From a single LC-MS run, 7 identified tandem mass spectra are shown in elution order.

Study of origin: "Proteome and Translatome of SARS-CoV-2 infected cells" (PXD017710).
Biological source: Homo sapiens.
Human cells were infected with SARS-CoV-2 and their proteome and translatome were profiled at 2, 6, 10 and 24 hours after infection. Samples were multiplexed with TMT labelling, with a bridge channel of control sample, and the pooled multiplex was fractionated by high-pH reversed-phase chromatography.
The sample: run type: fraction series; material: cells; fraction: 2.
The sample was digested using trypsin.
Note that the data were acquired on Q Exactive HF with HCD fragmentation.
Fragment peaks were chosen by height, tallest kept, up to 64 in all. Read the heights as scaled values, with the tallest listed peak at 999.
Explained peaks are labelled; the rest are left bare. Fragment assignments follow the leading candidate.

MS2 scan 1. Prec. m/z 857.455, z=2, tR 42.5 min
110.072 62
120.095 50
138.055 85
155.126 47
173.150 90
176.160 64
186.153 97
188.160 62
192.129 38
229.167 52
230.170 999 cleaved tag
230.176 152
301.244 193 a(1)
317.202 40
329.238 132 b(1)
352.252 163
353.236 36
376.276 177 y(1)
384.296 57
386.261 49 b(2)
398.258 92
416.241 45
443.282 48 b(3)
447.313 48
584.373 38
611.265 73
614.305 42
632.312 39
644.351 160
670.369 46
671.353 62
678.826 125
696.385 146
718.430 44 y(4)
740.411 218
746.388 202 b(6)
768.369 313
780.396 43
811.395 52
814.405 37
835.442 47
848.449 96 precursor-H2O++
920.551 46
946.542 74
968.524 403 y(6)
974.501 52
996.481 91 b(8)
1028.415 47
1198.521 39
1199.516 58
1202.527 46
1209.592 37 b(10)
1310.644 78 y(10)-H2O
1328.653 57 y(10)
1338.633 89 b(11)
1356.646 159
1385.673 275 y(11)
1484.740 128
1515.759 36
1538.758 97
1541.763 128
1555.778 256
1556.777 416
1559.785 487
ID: (+229.16)-VGGTSDVEVNEK(+229.16) with a sodium ion in place of a proton (+21.982 Da) (unlocalised) [90%]
Species: Homo sapiens
Observed mass: 1712.895 Da

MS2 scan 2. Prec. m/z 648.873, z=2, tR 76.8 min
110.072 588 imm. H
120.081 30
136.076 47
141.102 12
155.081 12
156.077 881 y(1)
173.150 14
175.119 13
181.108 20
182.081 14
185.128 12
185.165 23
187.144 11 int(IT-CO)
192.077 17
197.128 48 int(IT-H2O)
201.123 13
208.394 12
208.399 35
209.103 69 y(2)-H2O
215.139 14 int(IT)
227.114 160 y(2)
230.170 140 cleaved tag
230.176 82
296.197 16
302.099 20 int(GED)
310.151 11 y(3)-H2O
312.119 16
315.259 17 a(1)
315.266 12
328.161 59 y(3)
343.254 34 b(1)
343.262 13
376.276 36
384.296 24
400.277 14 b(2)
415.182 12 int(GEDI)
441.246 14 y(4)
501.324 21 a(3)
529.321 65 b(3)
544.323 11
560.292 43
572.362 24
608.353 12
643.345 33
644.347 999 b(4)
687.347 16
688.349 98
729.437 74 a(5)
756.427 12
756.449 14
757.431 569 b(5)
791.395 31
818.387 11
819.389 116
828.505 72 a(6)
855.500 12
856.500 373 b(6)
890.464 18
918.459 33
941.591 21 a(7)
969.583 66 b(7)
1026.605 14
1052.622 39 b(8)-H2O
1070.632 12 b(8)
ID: (+229.16)-LGEDIVITAH [99%]
Species: Homo sapiens
Observed mass: 1295.731 Da
Peptide ends: one end was not made by the enzyme

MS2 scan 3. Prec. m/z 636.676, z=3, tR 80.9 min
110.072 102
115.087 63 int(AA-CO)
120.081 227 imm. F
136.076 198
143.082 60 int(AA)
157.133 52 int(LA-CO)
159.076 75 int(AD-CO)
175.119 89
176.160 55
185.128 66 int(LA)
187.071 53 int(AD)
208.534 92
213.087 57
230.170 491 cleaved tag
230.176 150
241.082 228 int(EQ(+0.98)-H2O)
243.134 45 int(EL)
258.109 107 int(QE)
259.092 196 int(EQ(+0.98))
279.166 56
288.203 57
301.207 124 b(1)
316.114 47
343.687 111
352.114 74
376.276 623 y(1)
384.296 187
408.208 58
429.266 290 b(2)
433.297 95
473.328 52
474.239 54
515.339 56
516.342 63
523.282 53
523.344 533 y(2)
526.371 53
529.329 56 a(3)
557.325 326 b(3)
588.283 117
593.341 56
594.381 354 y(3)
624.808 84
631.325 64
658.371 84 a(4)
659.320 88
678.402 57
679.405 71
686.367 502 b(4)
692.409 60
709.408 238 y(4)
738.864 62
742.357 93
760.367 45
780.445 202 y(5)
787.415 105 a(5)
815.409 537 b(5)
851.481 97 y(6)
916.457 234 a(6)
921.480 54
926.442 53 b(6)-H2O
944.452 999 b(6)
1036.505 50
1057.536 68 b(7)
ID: (+229.16)-AQQEQ(+0.98)ELAADAFK(+229.16) [99%]
Species: Homo sapiens
Observed mass: 1907.006 Da

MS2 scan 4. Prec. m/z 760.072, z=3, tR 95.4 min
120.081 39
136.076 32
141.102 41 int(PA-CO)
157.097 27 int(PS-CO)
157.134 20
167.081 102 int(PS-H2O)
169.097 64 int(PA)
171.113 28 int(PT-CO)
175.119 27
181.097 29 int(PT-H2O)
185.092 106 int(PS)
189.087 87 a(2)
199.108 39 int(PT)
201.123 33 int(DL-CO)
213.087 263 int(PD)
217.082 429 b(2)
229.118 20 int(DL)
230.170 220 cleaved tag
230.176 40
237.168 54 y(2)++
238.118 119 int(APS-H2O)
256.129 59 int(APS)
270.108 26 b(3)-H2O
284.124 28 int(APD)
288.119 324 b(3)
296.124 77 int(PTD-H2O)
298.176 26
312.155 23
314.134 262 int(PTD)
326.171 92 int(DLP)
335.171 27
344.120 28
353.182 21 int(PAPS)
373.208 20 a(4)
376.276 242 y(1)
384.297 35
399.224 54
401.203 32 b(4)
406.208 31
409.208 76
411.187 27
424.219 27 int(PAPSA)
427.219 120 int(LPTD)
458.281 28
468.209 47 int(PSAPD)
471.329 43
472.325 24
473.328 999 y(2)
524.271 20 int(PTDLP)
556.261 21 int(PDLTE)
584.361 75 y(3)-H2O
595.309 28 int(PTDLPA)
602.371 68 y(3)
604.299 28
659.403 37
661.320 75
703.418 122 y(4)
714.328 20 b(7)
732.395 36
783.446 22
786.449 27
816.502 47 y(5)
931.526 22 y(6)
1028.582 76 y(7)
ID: SEALPTDLPAPSAPDLTEPK(+229.16) [99%]
Species: Homo sapiens
Observed mass: 2277.194 Da

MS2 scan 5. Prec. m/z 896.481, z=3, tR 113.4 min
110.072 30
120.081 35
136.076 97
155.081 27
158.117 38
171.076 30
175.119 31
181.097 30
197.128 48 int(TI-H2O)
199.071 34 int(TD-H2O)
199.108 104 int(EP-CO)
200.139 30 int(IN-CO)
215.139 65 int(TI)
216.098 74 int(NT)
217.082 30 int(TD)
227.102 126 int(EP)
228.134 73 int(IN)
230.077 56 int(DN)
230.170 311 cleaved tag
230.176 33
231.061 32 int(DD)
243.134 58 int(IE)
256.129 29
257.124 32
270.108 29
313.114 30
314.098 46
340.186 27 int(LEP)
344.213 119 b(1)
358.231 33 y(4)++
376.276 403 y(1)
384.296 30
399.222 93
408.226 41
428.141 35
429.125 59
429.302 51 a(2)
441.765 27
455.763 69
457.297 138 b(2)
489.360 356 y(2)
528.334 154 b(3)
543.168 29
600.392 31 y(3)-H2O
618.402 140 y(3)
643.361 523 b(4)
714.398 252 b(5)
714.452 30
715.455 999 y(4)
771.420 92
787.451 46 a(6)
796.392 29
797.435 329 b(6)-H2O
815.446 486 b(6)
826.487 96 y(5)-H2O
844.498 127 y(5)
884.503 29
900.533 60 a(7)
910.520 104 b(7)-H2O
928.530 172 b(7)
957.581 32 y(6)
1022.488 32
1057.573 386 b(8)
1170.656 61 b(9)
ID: (+229.16)-NLADATIEINTDDNLEPELK(+229.16) selected as M+1 [99%]
Species: Homo sapiens
Observed mass: 2686.421 Da (M+1 peak)

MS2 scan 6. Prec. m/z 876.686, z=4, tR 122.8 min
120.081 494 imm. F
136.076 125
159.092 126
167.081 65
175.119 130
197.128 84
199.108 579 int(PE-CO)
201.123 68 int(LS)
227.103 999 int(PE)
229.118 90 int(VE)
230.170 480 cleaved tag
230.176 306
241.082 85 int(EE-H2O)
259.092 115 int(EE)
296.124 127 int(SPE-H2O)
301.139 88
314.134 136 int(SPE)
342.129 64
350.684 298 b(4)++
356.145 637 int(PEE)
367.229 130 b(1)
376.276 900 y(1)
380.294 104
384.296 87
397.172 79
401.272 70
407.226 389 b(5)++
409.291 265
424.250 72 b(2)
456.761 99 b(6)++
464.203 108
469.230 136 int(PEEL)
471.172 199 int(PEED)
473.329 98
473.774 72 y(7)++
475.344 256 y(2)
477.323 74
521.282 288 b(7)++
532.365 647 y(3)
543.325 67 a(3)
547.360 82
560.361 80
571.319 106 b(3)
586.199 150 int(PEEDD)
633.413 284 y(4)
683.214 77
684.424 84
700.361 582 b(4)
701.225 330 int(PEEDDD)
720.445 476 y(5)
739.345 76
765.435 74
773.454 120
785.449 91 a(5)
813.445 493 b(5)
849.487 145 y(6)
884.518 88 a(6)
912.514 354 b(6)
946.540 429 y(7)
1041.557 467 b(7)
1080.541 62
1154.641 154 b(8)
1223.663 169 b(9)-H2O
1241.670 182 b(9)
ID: (+229.16)-HGFELVELSPEELPEEDDDFPESTGVK(+229.16) selected as M+1 [99%]
Species: Homo sapiens
Observed mass: 3502.715 Da (M+1 peak)

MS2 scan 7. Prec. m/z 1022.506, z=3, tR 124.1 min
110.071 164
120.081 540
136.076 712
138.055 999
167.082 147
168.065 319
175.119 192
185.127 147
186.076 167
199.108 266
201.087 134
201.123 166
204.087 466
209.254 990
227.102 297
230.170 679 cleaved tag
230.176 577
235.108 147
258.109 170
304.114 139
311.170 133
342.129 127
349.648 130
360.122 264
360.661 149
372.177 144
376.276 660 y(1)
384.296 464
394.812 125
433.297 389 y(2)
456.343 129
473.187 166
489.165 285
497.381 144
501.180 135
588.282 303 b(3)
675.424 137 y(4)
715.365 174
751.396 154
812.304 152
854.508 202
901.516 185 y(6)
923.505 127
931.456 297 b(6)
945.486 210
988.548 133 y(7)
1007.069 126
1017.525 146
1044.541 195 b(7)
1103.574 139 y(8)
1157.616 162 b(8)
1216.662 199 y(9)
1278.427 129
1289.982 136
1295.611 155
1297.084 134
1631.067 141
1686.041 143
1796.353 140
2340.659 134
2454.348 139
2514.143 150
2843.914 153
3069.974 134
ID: (+229.16)-NEDLTELLNGM(+15.99)DEELDSPEELGK(+229.16) selected as M+1 [98%]
Species: Homo sapiens
Observed mass: 3064.496 Da (M+1 peak)